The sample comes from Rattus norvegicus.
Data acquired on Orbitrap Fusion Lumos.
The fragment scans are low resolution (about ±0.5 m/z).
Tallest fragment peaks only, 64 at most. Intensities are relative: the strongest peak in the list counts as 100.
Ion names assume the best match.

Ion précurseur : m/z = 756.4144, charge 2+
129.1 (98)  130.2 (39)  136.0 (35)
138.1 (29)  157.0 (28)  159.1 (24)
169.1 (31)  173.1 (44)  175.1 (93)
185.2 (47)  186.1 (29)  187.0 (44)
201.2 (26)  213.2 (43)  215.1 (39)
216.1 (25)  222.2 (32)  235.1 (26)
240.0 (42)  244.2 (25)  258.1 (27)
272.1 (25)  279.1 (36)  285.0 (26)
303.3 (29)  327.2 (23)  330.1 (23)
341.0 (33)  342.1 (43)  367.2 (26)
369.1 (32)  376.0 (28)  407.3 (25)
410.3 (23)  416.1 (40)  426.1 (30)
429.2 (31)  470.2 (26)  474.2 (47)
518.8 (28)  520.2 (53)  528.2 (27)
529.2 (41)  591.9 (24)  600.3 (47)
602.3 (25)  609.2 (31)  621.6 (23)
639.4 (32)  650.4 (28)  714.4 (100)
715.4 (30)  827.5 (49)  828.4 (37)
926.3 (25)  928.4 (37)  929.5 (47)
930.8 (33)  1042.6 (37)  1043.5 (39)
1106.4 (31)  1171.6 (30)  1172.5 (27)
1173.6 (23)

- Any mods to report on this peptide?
  Yes. To report: cyclisation to pyroglutamate on the N-terminus.

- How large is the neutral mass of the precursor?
  The neutral mass is 1510.814 Da, from (m/z − 1.00728) × 2.

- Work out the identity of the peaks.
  {"y1 +R": 175.1, "y2 +Q": 303.3, "y3 +L": 416.1, "y4 +L": 529.2, "y5 +A": 600.3, "y6 +N": 714.4, "y7 +L": 827.5, "y8 +T": 928.4, "y9 +N": 1042.6, "y10 +E": 1171.6, "b2 +[Gln->pyro-Glu]-QK": 240.0, "b3 +T": 341.0, "b4 +E": 470.2, "y1-H2O": 157.0, "y2-H2O": 285.0, "y6 isotope": 715.4, "y10 isotope": 1172.5}

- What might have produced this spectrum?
  [Gln->pyro-Glu]-QKTENTLNALLQR - almost certain, 99%

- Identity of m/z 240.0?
  Identity of m/z 240.0: b2 - the first 2 residues (QK), charge 1+.